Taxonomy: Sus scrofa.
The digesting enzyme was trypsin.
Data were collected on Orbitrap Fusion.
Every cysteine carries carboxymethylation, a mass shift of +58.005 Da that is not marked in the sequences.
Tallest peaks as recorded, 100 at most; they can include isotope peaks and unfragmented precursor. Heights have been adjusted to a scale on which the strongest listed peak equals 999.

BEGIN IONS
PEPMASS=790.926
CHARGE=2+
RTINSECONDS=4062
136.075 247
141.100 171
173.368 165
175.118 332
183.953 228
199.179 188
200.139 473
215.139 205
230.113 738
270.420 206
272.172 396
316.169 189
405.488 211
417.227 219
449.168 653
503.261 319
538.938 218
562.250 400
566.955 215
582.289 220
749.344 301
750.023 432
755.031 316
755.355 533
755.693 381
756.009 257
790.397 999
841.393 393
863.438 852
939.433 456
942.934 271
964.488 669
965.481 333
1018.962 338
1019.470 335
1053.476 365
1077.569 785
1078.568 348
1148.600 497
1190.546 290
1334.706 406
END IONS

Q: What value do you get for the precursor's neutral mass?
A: 1579.837 Da. Working: subtract the proton mass 1.00728 from the m/z, then multiply by 2.

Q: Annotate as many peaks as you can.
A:
y1	175.118
y2	272.172
b3-18	316.169
y7	863.438
y8	964.488
y9	1077.569
y9 M+1	1078.568
y10	1148.600
y12	1334.706

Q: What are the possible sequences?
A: VFSVAITPDHLEPR (99%)

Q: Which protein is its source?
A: Collagen alpha-1(VI) chain (A0A480QX91), residues 186 to 199; it is shared, with other genes numbering 5.